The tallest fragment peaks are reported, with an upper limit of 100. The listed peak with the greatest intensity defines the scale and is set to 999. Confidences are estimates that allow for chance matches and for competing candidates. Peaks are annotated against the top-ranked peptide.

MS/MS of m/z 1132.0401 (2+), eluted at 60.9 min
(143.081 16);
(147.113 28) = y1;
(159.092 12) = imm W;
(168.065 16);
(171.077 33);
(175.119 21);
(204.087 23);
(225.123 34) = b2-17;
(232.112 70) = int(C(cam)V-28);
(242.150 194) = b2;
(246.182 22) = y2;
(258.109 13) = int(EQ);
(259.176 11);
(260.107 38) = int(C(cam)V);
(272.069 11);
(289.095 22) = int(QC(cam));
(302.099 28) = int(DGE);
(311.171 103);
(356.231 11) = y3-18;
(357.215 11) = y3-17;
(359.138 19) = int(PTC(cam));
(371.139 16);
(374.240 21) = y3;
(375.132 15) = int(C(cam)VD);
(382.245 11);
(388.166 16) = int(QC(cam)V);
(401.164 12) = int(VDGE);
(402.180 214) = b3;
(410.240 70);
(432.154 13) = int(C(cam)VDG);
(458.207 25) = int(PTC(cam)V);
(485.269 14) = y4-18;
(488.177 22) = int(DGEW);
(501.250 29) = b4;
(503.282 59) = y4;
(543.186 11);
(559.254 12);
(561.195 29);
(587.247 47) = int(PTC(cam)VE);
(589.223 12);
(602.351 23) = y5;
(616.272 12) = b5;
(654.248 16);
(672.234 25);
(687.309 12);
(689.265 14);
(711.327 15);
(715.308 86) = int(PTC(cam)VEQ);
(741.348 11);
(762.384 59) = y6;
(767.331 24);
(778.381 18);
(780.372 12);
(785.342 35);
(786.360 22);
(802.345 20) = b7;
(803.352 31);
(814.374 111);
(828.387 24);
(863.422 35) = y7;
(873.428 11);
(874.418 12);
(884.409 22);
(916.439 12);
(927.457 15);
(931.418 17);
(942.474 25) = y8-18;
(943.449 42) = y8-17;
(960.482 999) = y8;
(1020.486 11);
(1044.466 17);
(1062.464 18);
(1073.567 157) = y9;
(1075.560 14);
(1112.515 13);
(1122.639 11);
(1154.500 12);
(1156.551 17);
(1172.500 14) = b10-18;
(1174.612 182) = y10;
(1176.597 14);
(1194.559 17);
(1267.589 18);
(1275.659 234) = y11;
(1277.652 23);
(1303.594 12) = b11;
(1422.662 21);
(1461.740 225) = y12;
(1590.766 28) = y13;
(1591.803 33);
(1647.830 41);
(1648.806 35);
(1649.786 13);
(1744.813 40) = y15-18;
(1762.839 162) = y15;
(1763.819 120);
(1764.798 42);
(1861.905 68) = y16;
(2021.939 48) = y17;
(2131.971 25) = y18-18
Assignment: IQC(cam)VDGEWTTLPTC(cam)VEQVK
ID confidence: 99%
Modified residues: carbamidomethylation on C3 and carbamidomethylation on C14; Formula: C97H155N25O33S2; Precursor mass error: -0.2 ppm; Intensity explained: 72%; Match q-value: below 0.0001; Protein match: Complement factor H-related protein 5 (CFHR5, Q9BXR6); Position in protein: 249-267; Taxon: Homo sapiens; Order not fixed by the main ion series: I1-Q2

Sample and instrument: Sampled organism(s): Homo sapiens. Sample details: material: laser-microdissected glomeruli (FFPE kidney biopsy); clinical group: C3 glomerulonephritis. Digestion enzyme: trypsin.